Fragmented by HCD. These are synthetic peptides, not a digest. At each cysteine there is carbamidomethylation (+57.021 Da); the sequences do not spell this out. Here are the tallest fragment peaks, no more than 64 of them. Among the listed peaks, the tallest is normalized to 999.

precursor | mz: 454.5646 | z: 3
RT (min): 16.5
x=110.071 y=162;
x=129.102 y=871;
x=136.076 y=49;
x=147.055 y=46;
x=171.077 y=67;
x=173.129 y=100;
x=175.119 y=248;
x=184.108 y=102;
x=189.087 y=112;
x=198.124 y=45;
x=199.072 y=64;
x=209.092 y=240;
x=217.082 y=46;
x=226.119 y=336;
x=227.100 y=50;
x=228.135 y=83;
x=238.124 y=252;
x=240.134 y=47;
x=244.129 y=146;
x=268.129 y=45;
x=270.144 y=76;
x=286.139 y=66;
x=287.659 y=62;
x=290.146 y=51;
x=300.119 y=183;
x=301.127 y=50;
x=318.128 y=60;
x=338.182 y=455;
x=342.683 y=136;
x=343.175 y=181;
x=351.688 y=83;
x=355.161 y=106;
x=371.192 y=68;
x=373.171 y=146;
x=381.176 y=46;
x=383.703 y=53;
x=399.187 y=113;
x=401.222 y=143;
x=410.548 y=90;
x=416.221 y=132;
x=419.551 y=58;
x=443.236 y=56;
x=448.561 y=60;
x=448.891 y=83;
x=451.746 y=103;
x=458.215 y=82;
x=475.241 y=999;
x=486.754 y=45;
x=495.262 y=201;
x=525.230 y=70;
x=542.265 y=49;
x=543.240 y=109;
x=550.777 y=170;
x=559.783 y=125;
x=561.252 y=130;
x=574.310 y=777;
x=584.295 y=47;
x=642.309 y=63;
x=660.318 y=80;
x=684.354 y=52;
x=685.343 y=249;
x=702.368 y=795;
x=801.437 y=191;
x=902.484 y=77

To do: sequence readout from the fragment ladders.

A precursor at m/z 454.5646 with charge 3+ means a neutral mass of 1360.672 Da.

y ladder from the C-terminus, baseline water + proton = 19.018:
y1 175.119: +156.101 = R
y2 338.182: +163.063 = Y
y3 475.241: +137.059 = H
y4 574.310: +99.069 = V
y5 702.368: +128.058 = Q
y6 801.437: +99.069 = V
y7 902.484: +101.047 = T
MH+ exceeds the last y ion by 459.20, corresponding to an unresolved gap

The b-ion series, read from the N-terminus, with a start of 1.007 (one proton):
b2 244.129: +243.122 = a gap that could be D + K, or R + S
b3 373.171: +129.042 = E
b5 561.252: +188.081 = a gap that could be G + M, or S + T
b6 660.318: +99.066 = V

Joining the ladders at b 373.171 and y 902.484: 87.03 = S

From these steps alone: [gap 243.122]ESTVQVHYR.

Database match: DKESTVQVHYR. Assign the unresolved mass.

243.122 Da is DK, whose residues add up to 243.122.
The peptide's calculated mass is 1360.674 Da.

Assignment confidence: 99%
Matched peaks: 175.12 = y1, 338.18 = y2, 475.24 = y3, 238.12 = y3^2+, 574.31 = y4, 287.66 = y4^2+, 702.37 = y5, 351.69 = y5^2+, 801.44 = y6, 401.22 = y6^2+, 902.48 = y7, 451.75 = y7^2+, 495.26 = y8^2+, 559.78 = y9^2+, 416.22 = y10^3+, 244.13 = b2, 373.17 = b3, 561.25 = b5, 660.32 = b6, 458.22 = y3-NH3, 685.34 = y5-NH3, 343.18 = y5-NH3^2+, 443.24 = y7-NH3^2+, 550.78 = y9-H2O^2+, 226.12 = b2-H2O, 227.10 = b2-NH3, 355.16 = b3-H2O, 543.24 = b5-H2O, 642.31 = b6-H2O, 448.56 = p-H2O^3+, 448.89 = p-NH3^3+, 171.08 = ST-H2O internal, 189.09 = ST internal, 199.07 = ES-H2O internal, 217.08 = ES internal, 228.14 = VQ internal, 300.12 = EST-H2O internal, 301.13 = HY internal, 318.13 = EST internal, 110.07 = immonium H, 136.08 = immonium Y